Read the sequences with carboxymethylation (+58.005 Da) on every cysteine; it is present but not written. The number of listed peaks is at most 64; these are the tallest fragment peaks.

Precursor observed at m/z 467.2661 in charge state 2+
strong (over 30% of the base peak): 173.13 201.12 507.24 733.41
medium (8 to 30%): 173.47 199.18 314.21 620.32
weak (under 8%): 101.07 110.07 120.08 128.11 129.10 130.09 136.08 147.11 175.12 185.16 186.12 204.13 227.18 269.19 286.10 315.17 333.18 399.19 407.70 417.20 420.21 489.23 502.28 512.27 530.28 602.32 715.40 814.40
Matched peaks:
147.11: y1 +K
204.13: y2 +G
333.18: y3 +E
420.21: y4 +S
507.24: y5 +S
620.32: y6 +I
733.41: y7 +L
201.12: b2 +TV
314.21: b3 +L
129.10: y1-H2O
130.09: y1-NH3
186.12: y2-H2O
315.17: y3-H2O
489.23: y5-H2O
602.32: y6-H2O
715.40: y7-H2O
173.13: a2
199.18: internal LI-CO
227.18: internal LI
417.20: internal ISSE
Likeliest peptide: TVLISSEGK
Match probability: 99%
PTMs: none; Calculated mass: 932.5179 Da; Precursor error: -0.2 ppm; Intensity explained: 89%; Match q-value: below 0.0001; Order not fixed by the main ion series: T1-V2

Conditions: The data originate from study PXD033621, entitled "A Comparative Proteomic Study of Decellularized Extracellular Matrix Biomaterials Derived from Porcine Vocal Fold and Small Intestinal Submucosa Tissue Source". The sample comes from Sus scrofa. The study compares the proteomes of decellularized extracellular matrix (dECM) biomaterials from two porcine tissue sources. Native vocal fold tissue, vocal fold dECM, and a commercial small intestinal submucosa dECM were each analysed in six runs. The sample: material: vocal fold; treatment: native (not decellularized). The digesting enzyme was trypsin. MS instrument: Orbitrap Fusion.